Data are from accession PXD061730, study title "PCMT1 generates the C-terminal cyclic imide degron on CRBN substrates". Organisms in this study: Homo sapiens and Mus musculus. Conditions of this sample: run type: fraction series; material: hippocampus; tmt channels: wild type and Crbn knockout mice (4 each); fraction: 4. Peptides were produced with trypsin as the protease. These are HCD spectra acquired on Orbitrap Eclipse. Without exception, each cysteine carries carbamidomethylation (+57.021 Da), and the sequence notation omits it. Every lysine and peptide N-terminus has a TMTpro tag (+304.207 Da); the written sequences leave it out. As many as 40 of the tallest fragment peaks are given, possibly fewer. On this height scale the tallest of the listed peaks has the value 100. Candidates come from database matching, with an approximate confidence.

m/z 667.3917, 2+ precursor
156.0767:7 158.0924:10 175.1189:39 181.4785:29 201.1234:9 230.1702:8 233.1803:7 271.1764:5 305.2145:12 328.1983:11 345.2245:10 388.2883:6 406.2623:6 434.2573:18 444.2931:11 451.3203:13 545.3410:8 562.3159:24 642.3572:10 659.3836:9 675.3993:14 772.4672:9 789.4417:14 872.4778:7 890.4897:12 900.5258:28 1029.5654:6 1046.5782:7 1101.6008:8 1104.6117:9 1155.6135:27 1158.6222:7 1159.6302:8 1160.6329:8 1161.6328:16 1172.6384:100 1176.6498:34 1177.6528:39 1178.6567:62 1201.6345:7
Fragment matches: 175.1189 y1; 345.2245 y3; 444.2931 y4; 545.3410 y5; 659.3836 y6; 772.4672 y7; 900.5258 y8; 434.2573 b1; 562.3159 b2; 675.3993 b3; 789.4417 b4; 890.4897 b5; 1046.5782 b7; 158.0924 y1-NH3; 271.1764 y2-NH3; 328.1983 y3-NH3; 642.3572 y6-NH3; 872.4778 b5-H2O; 406.2623 a1; 305.2145 intact tag
Interpretation: EQLNTVGLR
Est. probability: 99%
Mods: only the fixed ones | Precursor error: +0.2 ppm | Bond coverage: 8 of 8 | Protein's organism: Mus musculus